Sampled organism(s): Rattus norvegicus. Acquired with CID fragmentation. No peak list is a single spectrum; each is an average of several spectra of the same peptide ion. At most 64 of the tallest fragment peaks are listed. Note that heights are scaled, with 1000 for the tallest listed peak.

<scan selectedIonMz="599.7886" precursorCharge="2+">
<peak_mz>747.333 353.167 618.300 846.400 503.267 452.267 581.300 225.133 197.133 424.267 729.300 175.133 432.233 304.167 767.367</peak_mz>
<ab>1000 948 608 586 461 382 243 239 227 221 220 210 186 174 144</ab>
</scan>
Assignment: Q(-17.03)LQVEDAQER - 99%
Modified residues: cyclisation to pyroglutamate on Q1; Calculated mass: 1197.5626 Da; Protein match: SH3 and multiple ankyrin repeat domains protein 3 (Shank3, Q9JLU4); Species: Rattus norvegicus; Order not fixed by the main ion series: Q1-L2, E9-R10
Fragment matches:
197.133  a(2)
225.133  b(2)
304.167  y(2)
424.267  a(4)
432.233  y(3)
452.267  b(4)
503.267  y(4)
581.300  b(5)
618.300  y(5)
729.300  y(6)-H2O
747.333  y(6)
767.367  b(7)
846.400  y(7)